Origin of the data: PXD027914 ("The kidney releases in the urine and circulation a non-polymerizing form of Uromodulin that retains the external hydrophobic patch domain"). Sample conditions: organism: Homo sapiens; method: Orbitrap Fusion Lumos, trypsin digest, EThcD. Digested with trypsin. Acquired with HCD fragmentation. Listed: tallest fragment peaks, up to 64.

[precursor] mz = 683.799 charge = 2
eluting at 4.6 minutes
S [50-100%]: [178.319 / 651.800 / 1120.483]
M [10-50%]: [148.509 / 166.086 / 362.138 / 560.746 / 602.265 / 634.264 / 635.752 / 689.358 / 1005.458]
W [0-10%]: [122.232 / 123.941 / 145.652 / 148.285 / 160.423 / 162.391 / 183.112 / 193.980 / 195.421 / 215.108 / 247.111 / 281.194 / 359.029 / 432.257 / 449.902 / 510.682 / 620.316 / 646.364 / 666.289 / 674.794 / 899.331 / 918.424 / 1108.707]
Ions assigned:
- b2-CH4SO, 183.112
- b2, 247.111
- b3, 362.138
- y3, 432.257
- y9++, 560.746
- y10-CH4SO++, 602.265
- y10++, 634.264
- p-CH4SO++, 651.800
- p-H2O++, 674.794
- y5, 689.358
- y7, 918.424
- y8, 1005.458
- y9, 1120.483
Best candidate: VM[Oxidation]DSNDQEKER (confident)
Calculated mass: 1365.5831 Da; Share of listed intensity explained: 48%; Bonds covered: 6 of 10; Measured neutral mass: 1365.583 Da; Residues the ladder does not order: N5-D6, Q7-E8, K9-R11